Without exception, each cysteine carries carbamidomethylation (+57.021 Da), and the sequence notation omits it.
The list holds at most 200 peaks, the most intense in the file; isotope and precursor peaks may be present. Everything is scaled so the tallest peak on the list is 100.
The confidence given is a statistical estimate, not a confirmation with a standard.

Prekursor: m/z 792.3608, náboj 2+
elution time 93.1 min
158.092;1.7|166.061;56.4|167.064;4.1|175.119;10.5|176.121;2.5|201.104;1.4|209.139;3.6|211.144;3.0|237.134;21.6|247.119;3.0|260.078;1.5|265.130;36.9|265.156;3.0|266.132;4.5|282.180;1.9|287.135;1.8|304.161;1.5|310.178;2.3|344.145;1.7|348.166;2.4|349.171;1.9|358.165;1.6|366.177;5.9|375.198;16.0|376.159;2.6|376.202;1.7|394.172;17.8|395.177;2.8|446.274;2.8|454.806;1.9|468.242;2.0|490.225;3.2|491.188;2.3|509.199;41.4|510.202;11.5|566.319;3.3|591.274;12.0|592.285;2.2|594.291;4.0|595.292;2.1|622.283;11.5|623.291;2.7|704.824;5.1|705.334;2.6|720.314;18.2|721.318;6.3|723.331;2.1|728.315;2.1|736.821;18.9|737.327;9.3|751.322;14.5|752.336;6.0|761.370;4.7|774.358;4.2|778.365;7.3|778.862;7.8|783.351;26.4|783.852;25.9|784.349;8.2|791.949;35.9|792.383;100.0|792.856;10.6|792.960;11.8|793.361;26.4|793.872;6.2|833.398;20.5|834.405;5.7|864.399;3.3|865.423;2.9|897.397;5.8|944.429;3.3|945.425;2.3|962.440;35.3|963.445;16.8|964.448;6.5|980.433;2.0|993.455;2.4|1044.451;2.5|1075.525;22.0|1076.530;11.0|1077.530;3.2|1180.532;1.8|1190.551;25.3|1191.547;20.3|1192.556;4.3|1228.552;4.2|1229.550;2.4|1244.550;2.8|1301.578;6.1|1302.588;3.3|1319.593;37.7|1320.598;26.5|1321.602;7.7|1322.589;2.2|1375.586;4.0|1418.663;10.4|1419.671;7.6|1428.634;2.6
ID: (+27.99)-HVEDIEIETDAER
ID confidence: fairly confident, 90%
Modified residues: formylation on the N-terminus
Chemical formula: C65H102N18O28
Theoretical neutral mass: 1582.7111 Da
Precursor mass error: -2.6 ppm
Protein match: OsmC family peroxiredoxin (aq_1515, O67481)
Location: 66-78
Species: Aquifex aeolicus
Measured neutral mass: 1582.707 Da
Fragment ions: 158.092 y(1)-NH3, 166.061 b(1), 167.064 b(1) iso1, 175.119 y(1), 176.121 y(1) iso1, 237.134 a(2), 247.119 b(2)-H2O, 265.130 b(2), 266.132 b(2) iso1, 287.135 y(2)-NH3, 304.161 y(2), 344.145 internal VED, 366.177 a(3), 375.198 y(3), 376.202 y(3) iso1, 394.172 b(3), 395.177 b(3) iso1, 490.225 y(4), 491.188 b(4)-H2O, 509.199 b(4), 510.202 b(4) iso1, 591.274 y(5), 594.291 a(5), 595.292 a(5) iso1, 622.283 b(5), 623.291 b(5) iso1, 720.314 y(6), 721.318 y(6) iso1, 723.331 a(6), 751.322 b(6), 783.351 parent-H2O++, 783.852 parent-H2O++ iso1, 784.349 parent-H2O++ iso2, 833.398 y(7), 834.405 y(7) iso1, 944.429 y(8)-H2O, 945.425 y(8)-H2O iso1, 962.440 y(8), 963.445 y(8) iso1, 964.448 y(8) iso2, 993.455 b(8), 1075.525 y(9), 1076.530 y(9) iso1, 1077.530 y(9) iso2, 1190.551 y(10), 1191.547 y(10) iso1, 1192.556 y(10) iso2, 1301.578 y(11)-H2O, 1302.588 y(11)-H2O iso1, 1319.593 y(11), 1320.598 y(11) iso1, 1321.602 y(11) iso2, 1418.663 y(12), 1419.671 y(12) iso1

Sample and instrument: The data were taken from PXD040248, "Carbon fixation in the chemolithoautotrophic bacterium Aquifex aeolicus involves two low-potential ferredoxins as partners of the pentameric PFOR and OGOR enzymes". Derived from Aquifex aeolicus. Sample conditions: strain: VF5; material: cells; medium: SME mineral medium with thiosulfate under H2/CO2; time: late exponential phase; extract: total protein extract (5% SDS), S-Trap digestion. enzyme=trypsin. Instrument = Q Exactive; fragmentation = HCD.